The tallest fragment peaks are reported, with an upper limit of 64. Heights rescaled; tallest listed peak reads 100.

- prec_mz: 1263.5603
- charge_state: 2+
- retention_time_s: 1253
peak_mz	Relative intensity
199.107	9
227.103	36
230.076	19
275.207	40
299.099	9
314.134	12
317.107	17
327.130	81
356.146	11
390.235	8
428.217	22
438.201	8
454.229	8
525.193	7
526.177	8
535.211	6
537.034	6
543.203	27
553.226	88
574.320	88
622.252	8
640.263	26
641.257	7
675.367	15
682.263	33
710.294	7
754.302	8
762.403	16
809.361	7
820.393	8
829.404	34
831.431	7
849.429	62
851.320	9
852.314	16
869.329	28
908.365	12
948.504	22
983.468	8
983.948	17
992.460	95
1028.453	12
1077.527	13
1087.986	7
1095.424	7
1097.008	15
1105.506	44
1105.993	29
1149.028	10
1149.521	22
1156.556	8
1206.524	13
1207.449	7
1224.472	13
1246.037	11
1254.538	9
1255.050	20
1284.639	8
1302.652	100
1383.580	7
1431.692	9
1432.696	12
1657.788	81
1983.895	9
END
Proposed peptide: DNSPEPNDPEEPQEVSSTPSDKK - 99%
Intensity explained: 91%
Backbone bonds with an ion: 16 of 22
Observed mass: 2525.106 Da
Order not shown by the fragments: D1-N2, P4-E5, P9-E10, P12-Q13, P19-S20
Explained peaks: internal-TP (199.11); internal-PE (227.10); b2+ (230.08); y2+ (275.21); b3-H2O+ (299.10); internal-SPE (314.13); b3+ (317.11); internal-PND (327.13); internal-PEE (356.15); y3+ (390.24); internal-PSDK (428.22); internal-PEPN (438.20); internal-PQEV (454.23); b5-H2O+ (525.19); b5-NH3+ (526.18); b5+ (543.20); internal-PEPND (553.23); y5+ (574.32); b6-H2O+ (622.25); b6+ (640.26); y6+ (675.37); internal-PNDPEE (682.26); internal-PEEPQE (710.29); b7+ (754.30); y7+ (762.40); y15-H2O++ (820.39); y15++ (829.40); y8-H2O+ (831.43); y8+ (849.43); b8-H2O+ (851.32); b8-NH3+ (852.31); b8+ (869.33); y9+ (948.50); y18-H2O++ (983.47); y18-NH3++ (983.95); y18++ (992.46); y10+ (1077.53); b10+ (1095.42); y20-NH3++ (1097.01); y20++ (1105.51); y21++ (1149.03); y21++ isotope (1149.52); b11-NH3+ (1207.45); b11+ (1224.47); prec-H2O++ (1254.54); prec-NH3++ (1255.05); y12-H2O+ (1284.64); y12+ (1302.65); y13+ (1431.69); y13+ isotope (1432.70); y15+ (1657.79); y18+ (1983.90)

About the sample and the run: Recorded for this sample: run type: standard. Fragmentation was carried out by HCD. Material: synthetic peptides.